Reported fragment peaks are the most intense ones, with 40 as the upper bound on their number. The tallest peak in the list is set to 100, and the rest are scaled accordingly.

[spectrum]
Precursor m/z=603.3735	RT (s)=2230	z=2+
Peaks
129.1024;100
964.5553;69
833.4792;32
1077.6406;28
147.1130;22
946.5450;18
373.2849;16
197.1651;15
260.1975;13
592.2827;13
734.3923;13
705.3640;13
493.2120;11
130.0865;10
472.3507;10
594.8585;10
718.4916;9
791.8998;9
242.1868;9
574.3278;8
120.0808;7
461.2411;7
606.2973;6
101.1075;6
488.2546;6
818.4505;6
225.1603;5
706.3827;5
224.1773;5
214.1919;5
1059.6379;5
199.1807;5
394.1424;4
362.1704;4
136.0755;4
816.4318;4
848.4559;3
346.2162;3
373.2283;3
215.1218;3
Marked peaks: 101.1075 a1, 120.0808 Imm-F, 129.1024 y1-H2O, 130.0865 y1-NH3, 147.1130 y1, 214.1919 a2, 224.1773 b2-H2O, 225.1603 b2-NH3, 242.1868 b2, 260.1975 y2, 346.2162 int. FVV, 362.1704 int. DFV, 373.2283 b3, 373.2849 y3, 394.1424 int. MDF, 461.2411 int. DFVV, 472.3507 y4, 488.2546 b4, 493.2120 int. MDFV, 594.8585 precursor-NH3++, 718.4916 y6, 734.3923 b6, 816.4318 b7-NH3, 946.5450 b8, 964.5553 y8, 1059.6379 b9, 1077.6406 y9
Putative peptide: KIMDFVVLLK
Probability correct: 0.99
PTMs: none; Formula: C58H100N12O13S; Mass error: +5.9 ppm; Cleavages seen: 8 of 9; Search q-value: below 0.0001; Protein match: Diaminopimelate decarboxylase (lysA, Q6LXZ3); Taxon: Methanococcus maripaludis

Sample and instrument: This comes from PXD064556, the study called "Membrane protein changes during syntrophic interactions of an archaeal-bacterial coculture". The study's record names Nitratidesulfovibrio vulgaris str. Hildenborough and Methanococcus maripaludis S2. The sample: treatment: monoculture; material: whole cells; medium: CCMA medium, anaerobic, 37 °C; time: stationary phase. Digestion: trypsin. Instrument: Orbitrap Exploris 480 (fragmentation by HCD).